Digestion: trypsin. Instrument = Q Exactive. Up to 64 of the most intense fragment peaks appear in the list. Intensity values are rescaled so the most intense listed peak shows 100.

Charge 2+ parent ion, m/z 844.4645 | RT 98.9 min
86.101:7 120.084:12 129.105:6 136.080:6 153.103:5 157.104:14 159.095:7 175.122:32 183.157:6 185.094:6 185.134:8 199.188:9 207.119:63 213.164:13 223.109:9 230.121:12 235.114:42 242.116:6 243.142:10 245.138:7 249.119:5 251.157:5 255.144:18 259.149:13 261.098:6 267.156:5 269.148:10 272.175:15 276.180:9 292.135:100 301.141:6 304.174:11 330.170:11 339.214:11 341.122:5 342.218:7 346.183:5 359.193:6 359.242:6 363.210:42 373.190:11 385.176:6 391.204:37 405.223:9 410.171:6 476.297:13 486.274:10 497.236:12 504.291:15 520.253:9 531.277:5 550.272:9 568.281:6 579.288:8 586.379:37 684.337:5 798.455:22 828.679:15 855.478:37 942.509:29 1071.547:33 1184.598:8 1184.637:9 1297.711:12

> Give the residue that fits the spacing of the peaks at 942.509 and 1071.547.
Spacing 129.038 -> glutamate (E), residue mass 129.043.

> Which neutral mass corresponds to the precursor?
Result 1686.914 Da; calc: (m/z − 1.00728) × 2.

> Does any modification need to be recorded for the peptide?
None.

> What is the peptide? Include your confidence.
1. SFGVLIESGPDAGVALR, confident, 99%

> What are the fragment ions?
y1+	175.12
y3+	359.24
y6+	586.38
y8+	798.46
y9+	855.48
y10+	942.51
y11+	1071.55
y12+	1184.64
y13+	1297.71
b2+	235.11
b3+	292.14
b4+	391.20
b5+	504.29
y3-NH3+	342.22
b4-H2O+	373.19
b5-H2O+	486.27
a2+	207.12
a4+	363.21
a5+	476.30
int. AL	185.13
int. VL	213.16
int. SGP	242.12
int. FGV	304.17
int. IES	330.17
immonium F	120.08